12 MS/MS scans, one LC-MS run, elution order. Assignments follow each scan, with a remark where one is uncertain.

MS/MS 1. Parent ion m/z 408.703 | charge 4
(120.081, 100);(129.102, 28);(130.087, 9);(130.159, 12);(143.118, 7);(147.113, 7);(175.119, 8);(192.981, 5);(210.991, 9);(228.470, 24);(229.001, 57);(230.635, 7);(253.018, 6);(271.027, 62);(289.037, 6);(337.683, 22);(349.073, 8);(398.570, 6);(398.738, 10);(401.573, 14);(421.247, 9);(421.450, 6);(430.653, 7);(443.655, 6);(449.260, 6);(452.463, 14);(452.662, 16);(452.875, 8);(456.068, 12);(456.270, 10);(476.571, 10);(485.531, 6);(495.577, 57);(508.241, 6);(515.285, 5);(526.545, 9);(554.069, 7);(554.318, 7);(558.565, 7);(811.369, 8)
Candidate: FGAARNPEDVDRER, 0.90
Modified residues: none; From protein: Casein kinase I isoform epsilon (CSNK1E, P49674); Organism: Homo sapiens
Peaks accounted for:
(120.081, 100) <imm. F>;(129.102, 28) <none>;(130.087, 9) <none>;(130.159, 12) <none>;(143.118, 7) <none>;(147.113, 7) <none>;(175.119, 8) <y1>;(192.981, 5) <none>;(210.991, 9) <none>;(228.470, 24) <none>;(229.001, 57) <none>;(230.635, 7) <y3²⁺>;(253.018, 6) <none>;(271.027, 62) <none>;(289.037, 6) <none>;(337.683, 22) <y5²⁺>;(349.073, 8) <none>;(398.570, 6) <none>;(398.738, 10) <none>;(401.573, 14) <none>;(421.247, 9) <none>;(421.450, 6) <none>;(430.653, 7) <none>;(443.655, 6) <none>;(449.260, 6) <none>;(452.463, 14) <none>;(452.662, 16) <none>;(452.875, 8) <none>;(456.068, 12) <none>;(456.270, 10) <none>;(476.571, 10) <y12³⁺>;(485.531, 6) <none>;(495.577, 57) <y13³⁺>;(508.241, 6) <y8²⁺>;(515.285, 5) <none>;(526.545, 9) <none>;(554.069, 7) <none>;(554.318, 7) <none>;(558.565, 7) <none>;(811.369, 8) <none>

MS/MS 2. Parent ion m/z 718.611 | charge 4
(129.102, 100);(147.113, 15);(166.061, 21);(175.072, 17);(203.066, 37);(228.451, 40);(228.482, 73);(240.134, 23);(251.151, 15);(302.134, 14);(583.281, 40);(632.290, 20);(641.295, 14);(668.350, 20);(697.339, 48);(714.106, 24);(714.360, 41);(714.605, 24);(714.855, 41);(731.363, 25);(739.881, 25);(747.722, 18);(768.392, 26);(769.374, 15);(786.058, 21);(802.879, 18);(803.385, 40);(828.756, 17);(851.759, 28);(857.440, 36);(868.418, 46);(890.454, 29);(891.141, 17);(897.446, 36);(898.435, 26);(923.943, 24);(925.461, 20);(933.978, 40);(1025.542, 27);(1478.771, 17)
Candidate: SDVSKDVHHSTSLPNLEKEGKPHSDK, 0.99
Modified residues: none; From protein: CASP8-associated protein 2 (CASP8AP2, Q9UKL3); Organism: Homo sapiens
Peaks accounted for:
(129.102, 100) <y1-H2O>;(147.113, 15) <y1>;(166.061, 21) <none>;(175.072, 17) <a2>;(203.066, 37) <b2>;(228.451, 40) <none>;(228.482, 73) <none>;(240.134, 23) <none>;(251.151, 15) <none>;(302.134, 14) <b3>;(583.281, 40) <y5>;(632.290, 20) <b6>;(641.295, 14) <none>;(668.350, 20) <none>;(697.339, 48) <b13²⁺>;(714.106, 24) <prec-H2O⁴⁺>;(714.360, 41) <y19³⁺>;(714.605, 24) <none>;(714.855, 41) <none>;(731.363, 25) <b7>;(739.881, 25) <y13²⁺>;(747.722, 18) <none>;(768.392, 26) <y7>;(769.374, 15) <none>;(786.058, 21) <none>;(802.879, 18) <b15²⁺>;(803.385, 40) <none>;(828.756, 17) <none>;(851.759, 28) <none>;(857.440, 36) <y23³⁺>;(868.418, 46) <b8>;(890.454, 29) <y16²⁺>;(891.141, 17) <none>;(897.446, 36) <y8>;(898.435, 26) <none>;(923.943, 24) <b17²⁺>;(925.461, 20) <y17-NH3²⁺>;(933.978, 40) <y17²⁺>;(1025.542, 27) <y9>;(1478.771, 17) <y13>

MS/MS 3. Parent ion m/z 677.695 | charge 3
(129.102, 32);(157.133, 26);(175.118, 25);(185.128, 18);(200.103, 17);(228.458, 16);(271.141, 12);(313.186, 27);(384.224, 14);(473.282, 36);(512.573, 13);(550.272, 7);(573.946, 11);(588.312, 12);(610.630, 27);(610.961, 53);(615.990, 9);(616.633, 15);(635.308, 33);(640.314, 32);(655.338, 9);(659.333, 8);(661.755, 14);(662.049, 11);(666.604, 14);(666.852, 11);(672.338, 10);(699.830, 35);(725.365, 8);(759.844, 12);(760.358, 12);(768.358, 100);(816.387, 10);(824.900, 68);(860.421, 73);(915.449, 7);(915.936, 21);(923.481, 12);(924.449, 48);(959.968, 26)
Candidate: GKPGFQGQSSSQAQQVIKR, 0.60
Peaks accounted for:
(129.102, 32) <none>;(157.133, 26) <none>;(175.118, 25) <y1>;(185.128, 18) <none>;(200.103, 17) <none>;(228.458, 16) <none>;(271.141, 12) <none>;(313.186, 27) <none>;(384.224, 14) <none>;(473.282, 36) <none>;(512.573, 13) <none>;(550.272, 7) <none>;(573.946, 11) <none>;(588.312, 12) <none>;(610.630, 27) <none>;(610.961, 53) <none>;(615.990, 9) <y17³⁺>;(616.633, 15) <none>;(635.308, 33) <none>;(640.314, 32) <none>;(655.338, 9) <none>;(659.333, 8) <none>;(661.755, 14) <none>;(662.049, 11) <none>;(666.604, 14) <none>;(666.852, 11) <none>;(672.338, 10) <b7>;(699.830, 35) <none>;(725.365, 8) <none>;(759.844, 12) <none>;(760.358, 12) <none>;(768.358, 100) <none>;(816.387, 10) <none>;(824.900, 68) <none>;(860.421, 73) <none>;(915.449, 7) <none>;(915.936, 21) <none>;(923.481, 12) <y17²⁺>;(924.449, 48) <none>;(959.968, 26) <none>
Probably co-isolated: LAQALHEMREQHDAQVR (3+, m/z 678.01): 185.128 is b2, 313.186 is b3, 384.224 is b4, 473.282 is y4, 588.312 is y5, 725.365 is y6

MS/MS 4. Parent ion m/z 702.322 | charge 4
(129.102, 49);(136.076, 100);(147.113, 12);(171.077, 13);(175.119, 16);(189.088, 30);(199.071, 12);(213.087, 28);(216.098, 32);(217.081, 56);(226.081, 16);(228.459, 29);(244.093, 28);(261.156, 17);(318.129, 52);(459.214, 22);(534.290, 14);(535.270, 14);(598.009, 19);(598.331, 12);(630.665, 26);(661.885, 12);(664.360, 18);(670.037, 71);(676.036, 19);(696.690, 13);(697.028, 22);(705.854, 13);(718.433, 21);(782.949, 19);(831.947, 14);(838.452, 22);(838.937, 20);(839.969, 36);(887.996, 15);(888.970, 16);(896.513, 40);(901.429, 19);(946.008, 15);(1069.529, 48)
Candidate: NEGSYGGHHHPSAPHATPAGFYSSVNK, 0.60
Peaks accounted for:
(129.102, 49) <y1-H2O>;(136.076, 100) <imm. Y>;(147.113, 12) <y1>;(171.077, 13) <none>;(175.119, 16) <none>;(189.088, 30) <none>;(199.071, 12) <none>;(213.087, 28) <none>;(216.098, 32) <a2>;(217.081, 56) <none>;(226.081, 16) <b2-H2O>;(228.459, 29) <none>;(244.093, 28) <b2>;(261.156, 17) <y2>;(318.129, 52) <none>;(459.214, 22) <internal HHPS>;(534.290, 14) <y5>;(535.270, 14) <y10²⁺>;(598.009, 19) <none>;(598.331, 12) <none>;(630.665, 26) <none>;(661.885, 12) <none>;(664.360, 18) <none>;(670.037, 71) <none>;(676.036, 19) <none>;(696.690, 13) <none>;(697.028, 22) <none>;(705.854, 13) <none>;(718.433, 21) <none>;(782.949, 19) <none>;(831.947, 14) <none>;(838.452, 22) <none>;(838.937, 20) <none>;(839.969, 36) <none>;(887.996, 15) <none>;(888.970, 16) <none>;(896.513, 40) <none>;(901.429, 19) <none>;(946.008, 15) <none>;(1069.529, 48) <y10>

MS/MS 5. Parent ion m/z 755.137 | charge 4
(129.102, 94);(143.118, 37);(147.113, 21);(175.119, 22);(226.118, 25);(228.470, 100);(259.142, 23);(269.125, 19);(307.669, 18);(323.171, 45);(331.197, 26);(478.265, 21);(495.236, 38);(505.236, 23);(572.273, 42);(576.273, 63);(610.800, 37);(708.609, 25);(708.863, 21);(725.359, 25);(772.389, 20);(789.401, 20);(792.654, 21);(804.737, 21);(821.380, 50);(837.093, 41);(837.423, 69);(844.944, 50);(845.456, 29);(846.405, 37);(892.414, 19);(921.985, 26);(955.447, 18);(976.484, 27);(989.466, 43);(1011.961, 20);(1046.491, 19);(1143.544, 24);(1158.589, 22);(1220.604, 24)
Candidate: VSPPQPPPPQPPRKDQQPGPAGGGGDFPSK, 0.90
Modified residues: none; From protein: Isoform 5 of Splicing factor 1 (SF1, Q15637-5); Organism: Homo sapiens
Peaks accounted for:
(129.102, 94) <y1-H2O>;(143.118, 37) <none>;(147.113, 21) <y1>;(175.119, 22) <none>;(226.118, 25) <internal GPA>;(228.470, 100) <none>;(259.142, 23) <none>;(269.125, 19) <none>;(307.669, 18) <none>;(323.171, 45) <internal PPQ>;(331.197, 26) <y3>;(478.265, 21) <y4>;(495.236, 38) <y11²⁺>;(505.236, 23) <none>;(572.273, 42) <y13²⁺>;(576.273, 63) <y5-NH3>;(610.800, 37) <none>;(708.609, 25) <y28⁴⁺>;(708.863, 21) <y28⁴⁺ M+1>;(725.359, 25) <none>;(772.389, 20) <y23³⁺>;(789.401, 20) <none>;(792.654, 21) <none>;(804.737, 21) <y24³⁺>;(821.380, 50) <y9>;(837.093, 41) <y25³⁺>;(837.423, 69) <y25³⁺ M+1>;(844.944, 50) <none>;(845.456, 29) <none>;(846.405, 37) <none>;(892.414, 19) <y10>;(921.985, 26) <none>;(955.447, 18) <none>;(976.484, 27) <none>;(989.466, 43) <y11>;(1011.961, 20) <none>;(1046.491, 19) <y12>;(1143.544, 24) <y13>;(1158.589, 22) <none>;(1220.604, 24) <none>

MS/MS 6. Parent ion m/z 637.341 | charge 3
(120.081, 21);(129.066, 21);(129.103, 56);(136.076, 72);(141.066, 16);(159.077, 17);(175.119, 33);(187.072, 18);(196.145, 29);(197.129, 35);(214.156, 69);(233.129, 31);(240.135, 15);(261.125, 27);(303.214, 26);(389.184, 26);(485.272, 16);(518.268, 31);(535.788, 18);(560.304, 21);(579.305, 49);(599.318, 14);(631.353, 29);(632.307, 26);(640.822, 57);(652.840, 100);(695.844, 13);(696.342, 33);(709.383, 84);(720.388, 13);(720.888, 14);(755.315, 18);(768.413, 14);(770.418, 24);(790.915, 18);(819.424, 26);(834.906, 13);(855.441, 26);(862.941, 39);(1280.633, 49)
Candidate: VDQKEITQLSHLGQGTR, 0.90
Modified residues: none; From protein: Non-receptor tyrosine-protein kinase TYK2 (TYK2, P29597); Organism: Homo sapiens
Peaks accounted for:
(120.081, 21) <none>;(129.066, 21) <none>;(129.103, 56) <none>;(136.076, 72) <none>;(141.066, 16) <none>;(159.077, 17) <none>;(175.119, 33) <y1>;(187.072, 18) <none>;(196.145, 29) <none>;(197.129, 35) <none>;(214.156, 69) <none>;(233.129, 31) <none>;(240.135, 15) <none>;(261.125, 27) <none>;(303.214, 26) <none>;(389.184, 26) <none>;(485.272, 16) <none>;(518.268, 31) <y5>;(535.788, 18) <none>;(560.304, 21) <none>;(579.305, 49) <none>;(599.318, 14) <y11²⁺>;(631.353, 29) <y6>;(632.307, 26) <none>;(640.822, 57) <none>;(652.840, 100) <none>;(695.844, 13) <none>;(696.342, 33) <none>;(709.383, 84) <none>;(720.388, 13) <y13²⁺>;(720.888, 14) <y13²⁺ M+1>;(755.315, 18) <none>;(768.413, 14) <y7>;(770.418, 24) <none>;(790.915, 18) <none>;(819.424, 26) <none>;(834.906, 13) <none>;(855.441, 26) <y8>;(862.941, 39) <none>;(1280.633, 49) <none>

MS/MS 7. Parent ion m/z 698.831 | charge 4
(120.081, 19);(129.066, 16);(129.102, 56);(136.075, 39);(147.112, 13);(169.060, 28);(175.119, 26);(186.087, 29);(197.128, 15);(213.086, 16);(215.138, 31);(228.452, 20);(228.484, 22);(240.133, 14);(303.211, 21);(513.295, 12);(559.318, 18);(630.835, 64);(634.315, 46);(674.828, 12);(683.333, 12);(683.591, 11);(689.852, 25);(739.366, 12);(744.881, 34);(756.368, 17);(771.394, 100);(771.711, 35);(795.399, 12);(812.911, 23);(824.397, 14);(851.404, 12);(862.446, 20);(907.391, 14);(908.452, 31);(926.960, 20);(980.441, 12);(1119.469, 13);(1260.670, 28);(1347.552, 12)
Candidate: GQGPSAEAHEGAPDPMPAALHPEEVAAR, 0.60
Peaks accounted for:
(120.081, 19) <none>;(129.066, 16) <none>;(129.102, 56) <none>;(136.075, 39) <none>;(147.112, 13) <none>;(169.060, 28) <b2-NH3>;(175.119, 26) <y1>;(186.087, 29) <b2>;(197.128, 15) <none>;(213.086, 16) <none>;(215.138, 31) <none>;(228.452, 20) <none>;(228.484, 22) <none>;(240.133, 14) <internal PAA>;(303.211, 21) <none>;(513.295, 12) <none>;(559.318, 18) <none>;(630.835, 64) <y12²⁺>;(634.315, 46) <none>;(674.828, 12) <none>;(683.333, 12) <none>;(683.591, 11) <none>;(689.852, 25) <none>;(739.366, 12) <none>;(744.881, 34) <y14²⁺>;(756.368, 17) <none>;(771.394, 100) <y7>;(771.711, 35) <none>;(795.399, 12) <none>;(812.911, 23) <none>;(824.397, 14) <none>;(851.404, 12) <none>;(862.446, 20) <none>;(907.391, 14) <none>;(908.452, 31) <y8>;(926.960, 20) <none>;(980.441, 12) <none>;(1119.469, 13) <none>;(1260.670, 28) <y12>;(1347.552, 12) <none>

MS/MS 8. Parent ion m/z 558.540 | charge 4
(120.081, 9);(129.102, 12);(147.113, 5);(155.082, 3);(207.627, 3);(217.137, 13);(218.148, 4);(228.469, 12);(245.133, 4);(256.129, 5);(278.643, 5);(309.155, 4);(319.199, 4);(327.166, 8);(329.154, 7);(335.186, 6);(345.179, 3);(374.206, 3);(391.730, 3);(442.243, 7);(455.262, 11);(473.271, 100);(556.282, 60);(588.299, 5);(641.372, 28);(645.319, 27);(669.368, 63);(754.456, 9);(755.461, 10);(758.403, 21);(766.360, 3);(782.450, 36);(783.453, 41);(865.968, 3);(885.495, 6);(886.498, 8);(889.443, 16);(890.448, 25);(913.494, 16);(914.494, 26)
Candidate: VGADPALLDRHGDSAM(+15.99)HLALR, 0.60
Peaks accounted for:
(120.081, 9) <none>;(129.102, 12) <a2>;(147.113, 5) <none>;(155.082, 3) <none>;(207.627, 3) <none>;(217.137, 13) <none>;(218.148, 4) <none>;(228.469, 12) <none>;(245.133, 4) <none>;(256.129, 5) <none>;(278.643, 5) <none>;(309.155, 4) <none>;(319.199, 4) <none>;(327.166, 8) <none>;(329.154, 7) <none>;(335.186, 6) <none>;(345.179, 3) <none>;(374.206, 3) <none>;(391.730, 3) <none>;(442.243, 7) <none>;(455.262, 11) <none>;(473.271, 100) <none>;(556.282, 60) <none>;(588.299, 5) <none>;(641.372, 28) <none>;(645.319, 27) <none>;(669.368, 63) <none>;(754.456, 9) <none>;(755.461, 10) <none>;(758.403, 21) <none>;(766.360, 3) <none>;(782.450, 36) <none>;(783.453, 41) <none>;(865.968, 3) <none>;(885.495, 6) <none>;(886.498, 8) <none>;(889.443, 16) <none>;(890.448, 25) <none>;(913.494, 16) <none>;(914.494, 26) <y8>

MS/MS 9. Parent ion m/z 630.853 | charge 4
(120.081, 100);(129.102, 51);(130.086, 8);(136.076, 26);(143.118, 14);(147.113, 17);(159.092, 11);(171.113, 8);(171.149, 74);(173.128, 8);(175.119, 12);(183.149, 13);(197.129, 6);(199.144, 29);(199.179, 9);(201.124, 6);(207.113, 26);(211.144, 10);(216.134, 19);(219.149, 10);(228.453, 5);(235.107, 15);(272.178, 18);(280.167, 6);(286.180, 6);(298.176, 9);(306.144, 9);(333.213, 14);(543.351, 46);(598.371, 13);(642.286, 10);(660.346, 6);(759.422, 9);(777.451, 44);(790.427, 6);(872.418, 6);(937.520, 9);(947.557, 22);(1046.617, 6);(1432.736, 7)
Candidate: VVSFSKPIEKEETVGIFSPLSVK, 0.90
Modified residues: none; From protein: E3 ubiquitin-protein ligase SHPRH (SHPRH, Q149N8); Organism: Homo sapiens
Peaks accounted for:
(120.081, 100) <imm. F>;(129.102, 51) <y1-H2O>;(130.086, 8) <y1-NH3>;(136.076, 26) <none>;(143.118, 14) <internal GI-CO>;(147.113, 17) <y1>;(159.092, 11) <none>;(171.113, 8) <internal GI>;(171.149, 74) <a2>;(173.128, 8) <internal TV-CO>;(175.119, 12) <none>;(183.149, 13) <internal PI-CO>;(197.129, 6) <none>;(199.144, 29) <b2>;(199.179, 9) <none>;(201.124, 6) <internal TV>;(207.113, 26) <internal SF-CO>;(211.144, 10) <internal PI>;(216.134, 19) <internal SK>;(219.149, 10) <none>;(228.453, 5) <none>;(235.107, 15) <internal SF>;(272.178, 18) <y5²⁺>;(280.167, 6) <internal SPL-H2O>;(286.180, 6) <b3>;(298.176, 9) <internal SPL>;(306.144, 9) <none>;(333.213, 14) <y3>;(543.351, 46) <y5>;(598.371, 13) <none>;(642.286, 10) <none>;(660.346, 6) <none>;(759.422, 9) <none>;(777.451, 44) <y7>;(790.427, 6) <none>;(872.418, 6) <none>;(937.520, 9) <none>;(947.557, 22) <y9>;(1046.617, 6) <y10>;(1432.736, 7) <none>

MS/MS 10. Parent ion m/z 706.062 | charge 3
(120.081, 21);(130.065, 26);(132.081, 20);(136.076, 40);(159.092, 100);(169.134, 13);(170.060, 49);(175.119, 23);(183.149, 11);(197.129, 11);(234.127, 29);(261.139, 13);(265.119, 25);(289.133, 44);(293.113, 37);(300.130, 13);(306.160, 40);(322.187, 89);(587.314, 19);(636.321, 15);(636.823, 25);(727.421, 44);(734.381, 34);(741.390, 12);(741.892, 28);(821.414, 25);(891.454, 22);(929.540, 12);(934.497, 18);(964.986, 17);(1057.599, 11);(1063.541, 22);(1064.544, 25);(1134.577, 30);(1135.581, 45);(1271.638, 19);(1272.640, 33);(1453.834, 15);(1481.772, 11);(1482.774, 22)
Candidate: YEIASVPVSLQTLKPVTDR, 0.90
Modified residues: none; From protein: WD repeat-containing protein WRAP73 (WRAP73, Q9P2S5); Organism: Homo sapiens
Peaks accounted for:
(120.081, 21) <none>;(130.065, 26) <none>;(132.081, 20) <none>;(136.076, 40) <imm. Y>;(159.092, 100) <none>;(169.134, 13) <none>;(170.060, 49) <none>;(175.119, 23) <y1>;(183.149, 11) <none>;(197.129, 11) <none>;(234.127, 29) <none>;(261.139, 13) <none>;(265.119, 25) <a2>;(289.133, 44) <none>;(293.113, 37) <b2>;(300.130, 13) <none>;(306.160, 40) <none>;(322.187, 89) <none>;(587.314, 19) <y5>;(636.321, 15) <none>;(636.823, 25) <none>;(727.421, 44) <y13²⁺>;(734.381, 34) <none>;(741.390, 12) <none>;(741.892, 28) <none>;(821.414, 25) <none>;(891.454, 22) <none>;(929.540, 12) <y8>;(934.497, 18) <none>;(964.986, 17) <none>;(1057.599, 11) <y9>;(1063.541, 22) <none>;(1064.544, 25) <none>;(1134.577, 30) <none>;(1135.581, 45) <none>;(1271.638, 19) <none>;(1272.640, 33) <none>;(1453.834, 15) <y13>;(1481.772, 11) <none>;(1482.774, 22) <none>

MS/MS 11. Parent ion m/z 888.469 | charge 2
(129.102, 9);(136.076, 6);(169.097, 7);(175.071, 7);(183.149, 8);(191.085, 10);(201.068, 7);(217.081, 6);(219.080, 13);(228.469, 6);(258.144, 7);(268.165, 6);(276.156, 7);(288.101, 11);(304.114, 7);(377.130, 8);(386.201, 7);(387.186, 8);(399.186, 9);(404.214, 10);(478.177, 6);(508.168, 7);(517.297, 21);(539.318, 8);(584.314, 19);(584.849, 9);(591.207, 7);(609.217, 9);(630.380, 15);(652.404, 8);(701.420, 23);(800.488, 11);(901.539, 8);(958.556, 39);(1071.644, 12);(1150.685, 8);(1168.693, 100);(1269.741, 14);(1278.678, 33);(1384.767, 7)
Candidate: (+42.01)-STPAVPQDLQLPPSQR, 0.60
Peaks accounted for:
(129.102, 9) <none>;(136.076, 6) <none>;(169.097, 7) <none>;(175.071, 7) <none>;(183.149, 8) <none>;(191.085, 10) <none>;(201.068, 7) <none>;(217.081, 6) <none>;(219.080, 13) <none>;(228.469, 6) <none>;(258.144, 7) <none>;(268.165, 6) <none>;(276.156, 7) <none>;(288.101, 11) <none>;(304.114, 7) <none>;(377.130, 8) <none>;(386.201, 7) <none>;(387.186, 8) <none>;(399.186, 9) <b4>;(404.214, 10) <none>;(478.177, 6) <none>;(508.168, 7) <none>;(517.297, 21) <none>;(539.318, 8) <none>;(584.314, 19) <y5>;(584.849, 9) <none>;(591.207, 7) <none>;(609.217, 9) <none>;(630.380, 15) <none>;(652.404, 8) <none>;(701.420, 23) <none>;(800.488, 11) <none>;(901.539, 8) <none>;(958.556, 39) <none>;(1071.644, 12) <none>;(1150.685, 8) <none>;(1168.693, 100) <none>;(1269.741, 14) <none>;(1278.678, 33) <y11>;(1384.767, 7) <none>

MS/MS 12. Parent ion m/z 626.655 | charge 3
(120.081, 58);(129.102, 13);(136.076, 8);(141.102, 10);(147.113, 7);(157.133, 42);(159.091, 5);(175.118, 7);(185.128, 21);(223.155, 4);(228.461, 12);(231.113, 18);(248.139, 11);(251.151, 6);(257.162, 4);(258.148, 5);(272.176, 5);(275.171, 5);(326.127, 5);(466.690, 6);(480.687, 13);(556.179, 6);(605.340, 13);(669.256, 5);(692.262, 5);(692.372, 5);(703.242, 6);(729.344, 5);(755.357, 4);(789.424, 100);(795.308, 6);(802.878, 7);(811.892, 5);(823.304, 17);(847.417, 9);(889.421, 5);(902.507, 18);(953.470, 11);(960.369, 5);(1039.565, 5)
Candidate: ALALDETFKDAEDALQK, 0.90
Modified residues: none; From protein: Tetratricopeptide repeat protein 14 (TTC14, Q96N46); Organism: Homo sapiens
Peaks accounted for:
(120.081, 58) <imm. F>;(129.102, 13) <y1-H2O>;(136.076, 8) <none>;(141.102, 10) <none>;(147.113, 7) <y1>;(157.133, 42) <a2>;(159.091, 5) <none>;(175.118, 7) <none>;(185.128, 21) <b2>;(223.155, 4) <none>;(228.461, 12) <none>;(231.113, 18) <none>;(248.139, 11) <none>;(251.151, 6) <none>;(257.162, 4) <y2-H2O>;(258.148, 5) <y2-NH3>;(272.176, 5) <none>;(275.171, 5) <y2>;(326.127, 5) <none>;(466.690, 6) <none>;(480.687, 13) <none>;(556.179, 6) <none>;(605.340, 13) <none>;(669.256, 5) <none>;(692.262, 5) <none>;(692.372, 5) <none>;(703.242, 6) <none>;(729.344, 5) <none>;(755.357, 4) <y13²⁺>;(789.424, 100) <none>;(795.308, 6) <none>;(802.878, 7) <none>;(811.892, 5) <y14²⁺>;(823.304, 17) <none>;(847.417, 9) <y15²⁺>;(889.421, 5) <y8>;(902.507, 18) <none>;(953.470, 11) <none>;(960.369, 5) <none>;(1039.565, 5) <none>

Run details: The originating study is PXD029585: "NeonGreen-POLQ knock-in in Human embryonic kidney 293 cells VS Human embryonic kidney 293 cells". Derived from Homo sapiens. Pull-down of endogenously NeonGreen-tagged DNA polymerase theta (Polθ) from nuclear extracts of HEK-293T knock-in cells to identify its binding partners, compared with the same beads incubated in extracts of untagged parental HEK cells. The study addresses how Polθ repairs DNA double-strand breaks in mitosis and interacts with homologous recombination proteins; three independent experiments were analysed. Experimental condition: strain: HEK-293T; material: nuclear extract; extract: mNeonGreen-Trap immunoprecipitation. The sample was digested using trypsin. The peptide ions were fragmented by HCD; the mass spectrometer was Orbitrap Exploris 480.